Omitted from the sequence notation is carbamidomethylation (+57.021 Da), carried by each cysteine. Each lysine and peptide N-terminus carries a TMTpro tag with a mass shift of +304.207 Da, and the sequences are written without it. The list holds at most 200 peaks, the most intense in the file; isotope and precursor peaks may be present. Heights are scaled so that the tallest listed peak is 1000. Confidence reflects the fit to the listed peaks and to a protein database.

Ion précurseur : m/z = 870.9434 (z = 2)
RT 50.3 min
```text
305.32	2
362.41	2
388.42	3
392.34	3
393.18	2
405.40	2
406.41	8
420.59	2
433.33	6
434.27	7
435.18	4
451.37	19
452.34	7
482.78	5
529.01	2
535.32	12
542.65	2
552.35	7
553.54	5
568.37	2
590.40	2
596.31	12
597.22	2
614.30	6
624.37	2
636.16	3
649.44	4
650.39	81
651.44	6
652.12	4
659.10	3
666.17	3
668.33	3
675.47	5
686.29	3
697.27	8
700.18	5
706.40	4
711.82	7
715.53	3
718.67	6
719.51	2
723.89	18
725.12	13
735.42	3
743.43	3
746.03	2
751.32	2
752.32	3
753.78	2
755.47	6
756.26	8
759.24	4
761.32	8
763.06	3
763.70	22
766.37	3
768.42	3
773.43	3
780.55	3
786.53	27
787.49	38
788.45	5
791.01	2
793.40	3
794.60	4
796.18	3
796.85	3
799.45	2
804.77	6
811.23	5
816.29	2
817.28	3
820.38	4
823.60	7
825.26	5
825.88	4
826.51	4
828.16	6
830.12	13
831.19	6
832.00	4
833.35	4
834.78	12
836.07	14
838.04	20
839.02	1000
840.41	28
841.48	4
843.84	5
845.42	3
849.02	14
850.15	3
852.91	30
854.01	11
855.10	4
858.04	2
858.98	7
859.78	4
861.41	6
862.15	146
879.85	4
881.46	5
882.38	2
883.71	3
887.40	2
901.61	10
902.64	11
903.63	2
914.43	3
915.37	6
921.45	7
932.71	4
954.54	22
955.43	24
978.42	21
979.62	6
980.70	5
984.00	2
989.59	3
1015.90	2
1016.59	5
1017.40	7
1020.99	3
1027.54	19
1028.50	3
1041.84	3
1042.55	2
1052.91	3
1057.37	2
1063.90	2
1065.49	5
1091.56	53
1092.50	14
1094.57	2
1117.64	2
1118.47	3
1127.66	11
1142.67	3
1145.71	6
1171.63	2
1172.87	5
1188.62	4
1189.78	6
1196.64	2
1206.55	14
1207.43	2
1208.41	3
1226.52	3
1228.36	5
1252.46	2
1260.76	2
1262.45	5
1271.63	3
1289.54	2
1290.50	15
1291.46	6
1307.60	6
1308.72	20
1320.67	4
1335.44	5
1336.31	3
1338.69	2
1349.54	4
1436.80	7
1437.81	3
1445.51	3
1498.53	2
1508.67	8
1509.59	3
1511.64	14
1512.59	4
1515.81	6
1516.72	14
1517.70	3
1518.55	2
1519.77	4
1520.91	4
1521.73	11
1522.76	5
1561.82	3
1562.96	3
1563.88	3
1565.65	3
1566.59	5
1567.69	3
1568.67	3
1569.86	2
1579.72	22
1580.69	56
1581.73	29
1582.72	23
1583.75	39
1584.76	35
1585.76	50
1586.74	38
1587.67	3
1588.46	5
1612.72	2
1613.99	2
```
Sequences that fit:
1. TEDLGCM[Oxidation]YK: 0.90
Elemental formula: C62[13C]14H123N13[15N]4O24S2 | Theoretical neutral mass: 1739.8719 Da | Intensity explained: 12% | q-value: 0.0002 | From protein: Cullin-3 (CUL3, Q13618) | Residues: 293-301 | Species: Homo sapiens | Measured neutral mass: 1739.872 Da | Order not fixed by the main ion series: T1-D3, G5-K9
What each peak is:
* 978.42 = y5
* 1091.56 = y6 +L
* 650.39 = b3 +TED
* 862.15 = p-H2O^2
* 651.44 = b3 13C
* 1092.50 = y6 13C

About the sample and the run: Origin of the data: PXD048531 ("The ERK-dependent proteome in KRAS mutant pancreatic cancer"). The sample was taken from Homo sapiens. Proteolysis was carried out with trypsin. Measured on Orbitrap Fusion Lumos (CID). Fragment tolerance: 0.5 m/z.